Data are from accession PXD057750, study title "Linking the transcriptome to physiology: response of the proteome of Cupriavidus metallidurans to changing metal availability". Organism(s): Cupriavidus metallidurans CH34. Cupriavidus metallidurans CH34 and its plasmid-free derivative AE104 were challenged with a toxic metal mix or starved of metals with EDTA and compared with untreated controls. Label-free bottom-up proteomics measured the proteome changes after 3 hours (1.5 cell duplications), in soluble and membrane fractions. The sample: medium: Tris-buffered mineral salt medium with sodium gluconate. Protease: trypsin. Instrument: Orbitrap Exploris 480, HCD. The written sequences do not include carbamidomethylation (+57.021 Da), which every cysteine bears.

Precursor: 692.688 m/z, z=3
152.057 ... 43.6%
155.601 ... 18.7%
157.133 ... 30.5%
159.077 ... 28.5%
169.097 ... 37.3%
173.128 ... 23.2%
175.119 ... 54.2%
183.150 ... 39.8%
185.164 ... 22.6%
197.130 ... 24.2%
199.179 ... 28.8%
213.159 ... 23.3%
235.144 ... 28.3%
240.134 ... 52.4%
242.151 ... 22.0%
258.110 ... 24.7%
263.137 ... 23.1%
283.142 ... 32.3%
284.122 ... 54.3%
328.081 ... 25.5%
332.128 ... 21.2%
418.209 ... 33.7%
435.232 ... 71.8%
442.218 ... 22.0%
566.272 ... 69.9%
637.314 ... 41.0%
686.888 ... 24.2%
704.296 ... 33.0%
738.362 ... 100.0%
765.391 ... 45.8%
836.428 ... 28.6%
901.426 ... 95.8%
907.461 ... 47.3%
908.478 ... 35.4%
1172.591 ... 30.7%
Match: GTVYEQLLATVYTAMPYR (strong, 90%)
Formula: C95H146N22O28S
Calculated monoisotopic mass: 2075.0398 Da
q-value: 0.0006
Taxon: Cupriavidus metallidurans
Residues the ladder does not order: G1-T2, V3-L8, A9-V11, P16-Y17
Fragment assignments: b2 at 159.077; y1 at 175.119; int VY-CO at 235.144; b3-H2O at 240.134; int QL at 242.151; int EQ at 258.110; int VY at 263.137; y3-NH3 at 418.209; y3 at 435.232; y7-H2O++ at 442.218; y4 at 566.272; y5 at 637.314; y6 at 738.362; y7 at 901.426; y10 at 1172.591